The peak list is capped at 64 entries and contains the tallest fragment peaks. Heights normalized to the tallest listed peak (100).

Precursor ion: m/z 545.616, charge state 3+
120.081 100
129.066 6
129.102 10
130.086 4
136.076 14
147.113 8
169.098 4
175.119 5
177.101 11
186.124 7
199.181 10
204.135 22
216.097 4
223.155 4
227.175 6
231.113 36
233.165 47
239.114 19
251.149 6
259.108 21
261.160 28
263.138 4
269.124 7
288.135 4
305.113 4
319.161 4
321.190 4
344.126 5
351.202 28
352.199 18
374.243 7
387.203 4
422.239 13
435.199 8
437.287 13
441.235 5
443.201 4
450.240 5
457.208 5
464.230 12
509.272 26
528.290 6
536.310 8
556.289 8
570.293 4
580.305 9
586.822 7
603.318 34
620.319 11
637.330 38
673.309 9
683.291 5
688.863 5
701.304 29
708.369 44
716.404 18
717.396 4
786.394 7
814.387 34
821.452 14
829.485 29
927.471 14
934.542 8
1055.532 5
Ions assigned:
ion	m/z
y1 +K	147.11
y2 +G	204.14
y3 +F	351.20
y4 +A	422.24
y5 +S	509.27
y6 +A	580.31
y7 +G	637.33
y8 +A	708.37
y9 +I	821.45
y10 +I	934.54
y12++ +TH	586.82
y14++ +GF	688.86
b2 +(-17.03)-QF	259.11
b6	701.30
b7 +I	814.39
b8 +I	927.47
b10 +AG	1055.53
y1-H2O	129.10
y1-NH3	130.09
y2-H2O	186.12
b6-H2O	683.29
a2	231.11
a3	288.14
a6	673.31
a7	786.39
int. AG	129.07
int. II-CO	199.18
int. GAS	216.10
int. HI-CO	223.16
int. II	227.18
int. TH	239.11
int. HI	251.15
int. THI	352.20
int. GFTH	443.20
imm(F)	120.08
Possible peptides:
  (-17.03)-QFGFTHIIAGASAFGK (almost certain)
Modifications: cyclisation to pyroglutamate on the N-terminus; From protein: Electron transfer flavoprotein subunit alpha (PSYICH_LOCUS4205, A0A9P0CMN7); Position in protein: 99-114; Species: Psylliodes chrysocephalus; Order not fixed by the main ion series: Q1-F2, G3-F4, T5-H6
Probable co-eluting peptide: FLILPDMLK (2+, m/z 545.32): b2 261.16, b3 374.24, y5 603.32, y6 716.40, y7 829.49

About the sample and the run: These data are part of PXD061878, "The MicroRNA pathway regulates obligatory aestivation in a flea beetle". Taxon: Psylliodes chrysocephalus. The sample: material: whole body, adult females (pool of 4). Digestion: trypsin. Fragment spectra were generated by HCD and measured on Q Exactive.